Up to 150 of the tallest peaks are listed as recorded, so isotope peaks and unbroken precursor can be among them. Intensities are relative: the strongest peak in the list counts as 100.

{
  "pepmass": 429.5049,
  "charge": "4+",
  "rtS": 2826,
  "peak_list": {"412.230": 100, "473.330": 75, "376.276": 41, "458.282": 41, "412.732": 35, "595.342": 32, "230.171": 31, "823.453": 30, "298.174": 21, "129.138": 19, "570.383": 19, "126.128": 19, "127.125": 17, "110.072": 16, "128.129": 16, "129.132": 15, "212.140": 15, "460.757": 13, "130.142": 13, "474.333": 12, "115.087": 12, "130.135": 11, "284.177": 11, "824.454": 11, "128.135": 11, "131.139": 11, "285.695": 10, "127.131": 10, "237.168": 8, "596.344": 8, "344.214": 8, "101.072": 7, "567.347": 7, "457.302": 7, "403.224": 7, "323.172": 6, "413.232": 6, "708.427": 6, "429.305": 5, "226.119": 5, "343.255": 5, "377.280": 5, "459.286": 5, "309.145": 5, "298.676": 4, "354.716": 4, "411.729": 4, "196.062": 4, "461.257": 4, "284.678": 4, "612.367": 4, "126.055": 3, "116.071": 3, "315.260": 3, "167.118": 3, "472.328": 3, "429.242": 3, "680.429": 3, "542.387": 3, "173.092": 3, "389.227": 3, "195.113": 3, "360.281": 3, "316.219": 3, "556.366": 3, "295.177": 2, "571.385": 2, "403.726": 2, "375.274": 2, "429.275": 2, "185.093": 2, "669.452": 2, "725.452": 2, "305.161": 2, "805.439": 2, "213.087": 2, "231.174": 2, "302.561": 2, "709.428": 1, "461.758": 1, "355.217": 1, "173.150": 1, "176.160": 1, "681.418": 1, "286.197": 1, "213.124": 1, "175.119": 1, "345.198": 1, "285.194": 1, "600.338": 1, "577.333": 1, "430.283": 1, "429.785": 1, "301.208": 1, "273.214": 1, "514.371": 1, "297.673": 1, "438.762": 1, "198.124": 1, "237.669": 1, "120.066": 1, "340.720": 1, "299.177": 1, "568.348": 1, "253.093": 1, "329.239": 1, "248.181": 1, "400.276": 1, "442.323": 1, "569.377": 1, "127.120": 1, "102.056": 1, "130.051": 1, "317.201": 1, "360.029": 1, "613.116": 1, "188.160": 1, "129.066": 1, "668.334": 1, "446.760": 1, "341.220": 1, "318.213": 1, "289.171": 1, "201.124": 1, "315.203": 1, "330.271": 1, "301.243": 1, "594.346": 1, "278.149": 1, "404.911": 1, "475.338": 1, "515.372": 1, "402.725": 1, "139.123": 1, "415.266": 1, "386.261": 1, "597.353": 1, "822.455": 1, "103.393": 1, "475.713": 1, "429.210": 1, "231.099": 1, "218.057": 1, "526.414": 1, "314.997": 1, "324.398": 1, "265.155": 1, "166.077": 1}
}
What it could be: {"(tmt)-LDHLDPPQPPK(tmt)": "99%"}
Mods: a TMT 6/10/11-plex tag on the N-terminus and a TMT 6/10/11-plex tag on K11 | Formula: C73[13C]8H129N17[15N]2O21 | Theoretical neutral mass: 1713.9820 Da | Intensity explained: 82% | Bonds covered: 9 of 10 | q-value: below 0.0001 | Source protein: Protein-cysteine N-palmitoyltransferase HHAT-like protein (Hhatl, Q9D1G3) | Residues whose order the peaks leave open: P7-Q8
Marked peaks:
mz,ion
101.07,Q immonium
110.07,H immonium
126.13,tag reporter
127.12,tag reporter
127.13,tag reporter
127.13,tag reporter
128.13,tag reporter
128.14,tag reporter
129.13,tag reporter
129.14,tag reporter
130.14,tag reporter
130.14,tag reporter
131.14,tag reporter
167.12,internal PP-28
185.09,internal DP-28
195.11,internal PP
198.12,internal PQ-28
213.09,internal DP
226.12,internal PQ
230.17,intact tag
231.17,intact tag isotope
237.17,y2^2
237.67,y2^2 isotope
253.09,internal DH
285.70,y3^2
286.20,y3^2 isotope
289.17,b3-18^2
298.17,b3^2
298.68,b3^2 isotope
299.18,b3^2 2nd isotope
315.26,a1
323.17,internal PPQ
343.26,b1
354.72,b4^2
355.22,b4^2 isotope
376.28,y1
377.28,y1 isotope
403.22,b5-18^2
403.73,b5-18^2 isotope
412.23,b5^2
412.73,b5^2 isotope
413.23,b5^2 2nd isotope
458.28,b2
459.29,b2 isotope
460.76,b6^2
461.26,b6^2 isotope
461.76,b6^2 2nd isotope
473.33,y2
474.33,y2 isotope
475.34,y2 2nd isotope
567.35,a3
568.35,a3 isotope
570.38,y3
571.39,y3 isotope
577.33,b3-18
595.34,b3
596.34,b3 isotope
597.35,b3 2nd isotope
680.43,y4-18
681.42,y4-17
708.43,b4
709.43,b4 isotope
805.44,b5-18
823.45,b5
824.45,b5 isotope

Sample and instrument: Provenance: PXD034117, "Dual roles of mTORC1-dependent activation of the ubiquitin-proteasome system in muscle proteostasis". The material is from Mus musculus. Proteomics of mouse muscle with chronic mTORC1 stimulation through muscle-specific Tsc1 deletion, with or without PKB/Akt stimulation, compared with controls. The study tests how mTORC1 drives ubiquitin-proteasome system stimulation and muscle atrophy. Gastrocnemius or tibialis anterior lysed in SDC, trypsin digested, TMT 10-plex labeled, high-pH fractionated into 12 fractions; nanoLC (EASY-nLC 1000, C18, 90 min gradient) on Q Exactive HF, HCD. Recorded for this sample: material: skeletal muscle. Digestion was done with trypsin. Run on Q Exactive HF.